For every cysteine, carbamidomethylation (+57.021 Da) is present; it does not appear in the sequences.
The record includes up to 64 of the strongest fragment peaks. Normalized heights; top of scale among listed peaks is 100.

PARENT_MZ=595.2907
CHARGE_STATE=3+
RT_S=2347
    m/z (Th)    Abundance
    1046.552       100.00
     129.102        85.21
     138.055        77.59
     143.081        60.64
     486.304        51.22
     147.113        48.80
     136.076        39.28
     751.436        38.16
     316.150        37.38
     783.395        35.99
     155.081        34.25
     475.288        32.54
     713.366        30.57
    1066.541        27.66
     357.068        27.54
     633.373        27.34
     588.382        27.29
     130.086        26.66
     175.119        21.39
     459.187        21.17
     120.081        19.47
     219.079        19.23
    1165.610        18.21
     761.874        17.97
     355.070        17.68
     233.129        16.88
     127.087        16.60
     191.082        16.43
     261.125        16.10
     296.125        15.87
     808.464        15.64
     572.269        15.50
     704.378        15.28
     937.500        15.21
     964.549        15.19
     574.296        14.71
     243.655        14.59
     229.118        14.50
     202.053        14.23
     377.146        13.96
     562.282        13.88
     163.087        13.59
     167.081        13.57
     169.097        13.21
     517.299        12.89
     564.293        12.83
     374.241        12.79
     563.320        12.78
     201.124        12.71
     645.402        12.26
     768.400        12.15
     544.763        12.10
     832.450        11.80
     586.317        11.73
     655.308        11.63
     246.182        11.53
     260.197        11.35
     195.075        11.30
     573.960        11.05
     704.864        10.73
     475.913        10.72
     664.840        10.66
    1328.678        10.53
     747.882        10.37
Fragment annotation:
129.102 → y(1)-H2O
147.113 → y(1)
136.076 → imm Y
783.395 → y(13)++
155.081 → b(2)-CH4SO
713.366 → y(11)++
1066.541 → y(8)
130.086 → y(1)-NH3
219.079 → b(2)
1165.610 → y(9)
808.464 → y(6)
937.500 → y(7)
574.296 → precursor-CH4SO+++ isotope
517.299 → y(4)
260.197 → y(2)
573.960 → precursor-CH4SO+++
664.840 → y(10)++
1328.678 → y(10)
747.882 → y(12)++
Rank 1: AM(ox)AS(-h2o)PYVEEYKEQLK 90%
Source protein: Apolipoprotein A-I (LOC127362115, A0A8P4GDQ8)
Position in protein: 203-217
Protein's organism: Dicentrarchus labrax
Precursor neutral mass: 1782.850 Da
Order not shown by the fragments: A1-M2, Y10-K11, E12-Q13

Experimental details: This one is from Dicentrarchus labrax. Conditions of this sample: material: blood serum. Proteins were digested with trypsin. These spectra were measured on Orbitrap Exploris 480.